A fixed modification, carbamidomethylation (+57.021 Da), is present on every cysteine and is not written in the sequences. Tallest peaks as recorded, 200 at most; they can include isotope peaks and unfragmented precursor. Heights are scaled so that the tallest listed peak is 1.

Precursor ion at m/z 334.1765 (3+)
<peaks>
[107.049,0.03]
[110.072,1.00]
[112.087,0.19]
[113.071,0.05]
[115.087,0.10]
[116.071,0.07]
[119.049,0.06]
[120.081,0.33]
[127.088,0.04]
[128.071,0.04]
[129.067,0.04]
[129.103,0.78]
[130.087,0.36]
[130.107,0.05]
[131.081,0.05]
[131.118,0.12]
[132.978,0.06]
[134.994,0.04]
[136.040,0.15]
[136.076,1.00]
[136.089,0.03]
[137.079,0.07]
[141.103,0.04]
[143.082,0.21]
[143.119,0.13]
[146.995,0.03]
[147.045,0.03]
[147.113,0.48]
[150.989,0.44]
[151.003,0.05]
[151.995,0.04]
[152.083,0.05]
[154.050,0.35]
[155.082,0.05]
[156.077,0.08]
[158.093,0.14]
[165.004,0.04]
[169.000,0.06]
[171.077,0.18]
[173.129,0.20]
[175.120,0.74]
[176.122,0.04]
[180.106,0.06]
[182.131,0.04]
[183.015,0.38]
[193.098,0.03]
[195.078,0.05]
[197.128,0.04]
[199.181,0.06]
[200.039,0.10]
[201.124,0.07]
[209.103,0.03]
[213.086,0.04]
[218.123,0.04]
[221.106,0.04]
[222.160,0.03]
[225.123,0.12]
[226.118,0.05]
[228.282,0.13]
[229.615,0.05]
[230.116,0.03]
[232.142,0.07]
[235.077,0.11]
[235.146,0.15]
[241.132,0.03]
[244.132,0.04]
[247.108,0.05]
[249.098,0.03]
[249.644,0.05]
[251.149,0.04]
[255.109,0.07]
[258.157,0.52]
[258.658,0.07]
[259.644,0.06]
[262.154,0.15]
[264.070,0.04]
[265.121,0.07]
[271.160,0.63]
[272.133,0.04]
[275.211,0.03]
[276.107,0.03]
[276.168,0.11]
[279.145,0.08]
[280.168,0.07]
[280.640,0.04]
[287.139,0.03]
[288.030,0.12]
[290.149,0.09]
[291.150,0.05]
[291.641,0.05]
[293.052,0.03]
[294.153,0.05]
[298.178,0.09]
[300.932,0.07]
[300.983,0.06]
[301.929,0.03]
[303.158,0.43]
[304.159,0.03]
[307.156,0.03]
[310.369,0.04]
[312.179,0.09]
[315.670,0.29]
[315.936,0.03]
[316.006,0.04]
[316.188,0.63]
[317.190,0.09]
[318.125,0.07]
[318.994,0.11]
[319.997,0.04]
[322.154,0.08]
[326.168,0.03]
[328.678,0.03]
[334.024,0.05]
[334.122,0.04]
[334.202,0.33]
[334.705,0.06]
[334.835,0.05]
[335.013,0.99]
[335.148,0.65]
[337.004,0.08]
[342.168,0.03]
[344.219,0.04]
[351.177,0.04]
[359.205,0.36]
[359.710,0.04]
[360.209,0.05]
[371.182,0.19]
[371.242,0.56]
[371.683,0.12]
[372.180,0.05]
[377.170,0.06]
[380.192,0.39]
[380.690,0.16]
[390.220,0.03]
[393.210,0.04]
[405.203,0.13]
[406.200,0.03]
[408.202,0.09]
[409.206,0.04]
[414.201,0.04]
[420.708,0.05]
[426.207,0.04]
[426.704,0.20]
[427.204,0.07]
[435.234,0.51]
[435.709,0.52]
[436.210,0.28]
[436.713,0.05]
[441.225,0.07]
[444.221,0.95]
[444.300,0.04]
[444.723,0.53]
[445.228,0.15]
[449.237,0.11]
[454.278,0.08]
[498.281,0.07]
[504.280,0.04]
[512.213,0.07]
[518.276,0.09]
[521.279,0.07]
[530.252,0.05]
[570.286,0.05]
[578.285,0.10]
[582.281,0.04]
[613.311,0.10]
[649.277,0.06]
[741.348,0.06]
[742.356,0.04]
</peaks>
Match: IQEDRPSR [99%]
Mods: none
Chemical formula: C40H69N15O15
Calculated monoisotopic mass: 999.5098 Da
Error: -2.1 ppm
Explained intensity: 24%
Cleavages seen: 7 of 7
Annotated peaks: 112.087 immonium R-NH3, 158.093 y1-NH3, 175.120 y1, 176.122 y1 M+1, 180.106 y3++, 225.123 b2-NH3, 249.644 y4-NH3++, 258.157 y4++, 258.658 y4++ M+1, 262.154 y2, 307.156 y5-NH3++, 315.670 y5++, 359.205 y3, 360.209 y3 M+1, 380.192 y6++, 435.709 y7-NH3++, 436.210 y7-NH3++ M+1, 436.713 y7-NH3++ M+2, 444.221 y7++, 444.723 y7++ M+1, 445.228 y7++ M+2, 498.281 y4-NH3, 613.311 y5-NH3

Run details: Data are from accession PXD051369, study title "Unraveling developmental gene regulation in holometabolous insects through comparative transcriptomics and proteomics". Sampled organism(s): Bombyx mori. Experimental condition: material: whole animal; time: pupa, day 3 post-pupation; stage: pupa. The digest was prepared with trypsin. Fragment spectra were generated by HCD and measured on Orbitrap Exploris 480.